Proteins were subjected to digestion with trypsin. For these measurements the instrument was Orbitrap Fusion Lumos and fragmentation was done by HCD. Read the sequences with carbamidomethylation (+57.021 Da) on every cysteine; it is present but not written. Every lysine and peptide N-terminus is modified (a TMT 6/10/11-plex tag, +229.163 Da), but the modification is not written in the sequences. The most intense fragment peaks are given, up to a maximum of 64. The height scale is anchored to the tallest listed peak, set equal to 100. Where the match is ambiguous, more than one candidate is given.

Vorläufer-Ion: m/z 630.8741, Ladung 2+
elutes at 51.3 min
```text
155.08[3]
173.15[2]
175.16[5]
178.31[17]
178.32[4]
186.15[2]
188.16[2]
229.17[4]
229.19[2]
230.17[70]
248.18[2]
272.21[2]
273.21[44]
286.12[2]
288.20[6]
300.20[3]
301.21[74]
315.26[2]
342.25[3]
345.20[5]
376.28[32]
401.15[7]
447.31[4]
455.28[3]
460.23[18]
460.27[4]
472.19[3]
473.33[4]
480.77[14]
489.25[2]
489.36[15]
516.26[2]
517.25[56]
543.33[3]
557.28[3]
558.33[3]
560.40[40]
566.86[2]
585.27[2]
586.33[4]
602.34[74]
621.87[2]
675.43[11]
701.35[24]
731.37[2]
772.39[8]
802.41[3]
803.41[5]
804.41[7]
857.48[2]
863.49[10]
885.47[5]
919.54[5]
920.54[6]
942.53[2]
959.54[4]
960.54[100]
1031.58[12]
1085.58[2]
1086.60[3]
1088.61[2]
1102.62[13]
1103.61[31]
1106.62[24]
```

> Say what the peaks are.
376.28 [y1 +K]; 489.36 [y2 +L]; 560.40 [y3 +A]; 675.43 [y4 +D]; 863.49 [y6 +GM]; 960.54 [y7 +P]; 480.77 [y7(2+)]; 301.21 [b1 +A]; 455.28 [b3 +PG]; 586.33 [b4 +M]; 701.35 [b5 +D]; 772.39 [b6 +A]; 885.47 [b7 +L]; 942.53 [y7-18]; 273.21 [a1]; 558.33 [a4]; 857.48 [a7]; 621.87 [prec-18(2+)]; 155.08 [internal PG]; 286.12 [internal PGM]; 401.15 [internal PGMD]; 472.19 [internal PGMDA]; 585.27 [internal PGMDAL]; 230.17 [tag ion]

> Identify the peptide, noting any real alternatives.
APGMDALK
Certainty: confident, 99%

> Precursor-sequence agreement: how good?
Calculated m/z: 630.8729; error: +1.8 ppm.

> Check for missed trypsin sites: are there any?
Zero.